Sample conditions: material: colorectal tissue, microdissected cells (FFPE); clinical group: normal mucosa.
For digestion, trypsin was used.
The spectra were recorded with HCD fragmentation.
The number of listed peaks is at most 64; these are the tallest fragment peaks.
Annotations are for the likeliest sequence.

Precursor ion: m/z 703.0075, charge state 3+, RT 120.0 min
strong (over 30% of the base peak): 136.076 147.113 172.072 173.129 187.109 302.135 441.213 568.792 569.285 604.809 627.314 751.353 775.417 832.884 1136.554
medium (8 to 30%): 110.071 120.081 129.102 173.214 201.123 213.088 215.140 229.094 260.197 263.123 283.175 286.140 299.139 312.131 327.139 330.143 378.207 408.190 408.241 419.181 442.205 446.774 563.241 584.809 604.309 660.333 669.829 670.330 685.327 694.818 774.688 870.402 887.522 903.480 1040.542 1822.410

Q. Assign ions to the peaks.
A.
- 110.071: Imm-H
- 129.102: y1-H2O
- 136.076: Imm-Y
- 147.113: y1
- 172.072: b2
- 201.123: y2-NH3
- 215.140: TL internal
- 229.094: b3
- 312.131: b4-H2O
- 330.143: b4
- 378.207: y7-H2O²⁺
- 568.792: y10²⁺
- 604.309: y11²⁺
- 660.333: y6
- 669.829: y12²⁺
- 670.330: y12²⁺ 13C
- 751.353: y13²⁺
- 832.884: y14²⁺

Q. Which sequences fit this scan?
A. {"NGGTLYYMAPEHLNDVNAK": "99%"}

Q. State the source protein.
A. Receptor-interacting serine/threonine-protein kinase 1 (RIPK1, Q13546), residues 186 to 204.

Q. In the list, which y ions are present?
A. y1, y6, y10, y11, y12, y13 and y14.

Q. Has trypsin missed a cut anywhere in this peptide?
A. Missed cleavages: none.